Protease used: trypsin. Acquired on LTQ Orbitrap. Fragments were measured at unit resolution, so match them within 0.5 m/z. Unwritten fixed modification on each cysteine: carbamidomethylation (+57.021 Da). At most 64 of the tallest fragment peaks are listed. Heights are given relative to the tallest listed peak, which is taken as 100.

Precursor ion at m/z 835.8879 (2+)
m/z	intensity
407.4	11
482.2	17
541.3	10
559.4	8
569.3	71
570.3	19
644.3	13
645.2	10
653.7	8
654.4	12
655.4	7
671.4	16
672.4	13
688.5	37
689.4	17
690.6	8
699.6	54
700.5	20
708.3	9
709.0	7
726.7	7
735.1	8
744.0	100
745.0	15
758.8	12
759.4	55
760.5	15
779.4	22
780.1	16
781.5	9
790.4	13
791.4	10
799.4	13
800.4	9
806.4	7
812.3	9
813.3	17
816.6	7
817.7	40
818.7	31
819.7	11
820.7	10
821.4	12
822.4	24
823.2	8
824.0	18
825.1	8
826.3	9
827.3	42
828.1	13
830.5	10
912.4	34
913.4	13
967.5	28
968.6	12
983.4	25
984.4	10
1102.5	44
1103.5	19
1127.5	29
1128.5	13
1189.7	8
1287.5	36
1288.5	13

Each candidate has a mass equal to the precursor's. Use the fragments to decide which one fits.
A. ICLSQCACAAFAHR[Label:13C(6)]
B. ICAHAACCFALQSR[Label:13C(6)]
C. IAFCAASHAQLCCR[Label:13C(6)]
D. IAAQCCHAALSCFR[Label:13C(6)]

IAAQCCHAALSCFR[Label:13C(6)], listed as D. The b and y ion matches total 2 for A, 5 for B, 3 for C and 13 for D.

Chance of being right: 99%
Annotation:
644.3 y10²⁺
688.5 y5
689.4 y5+i
708.3 y11²⁺
744.0 y12²⁺
759.4 y6
760.5 y6+i
779.4 y13²⁺
813.3 a7 or y7-NH3
827.3 p-H2O²⁺
830.5 y7
912.4 b8
913.4 b8+i
967.5 y8
968.6 y8+i
983.4 b9
984.4 b9+i
1127.5 y9
1128.5 y9+i
1287.5 y10
1288.5 y10+i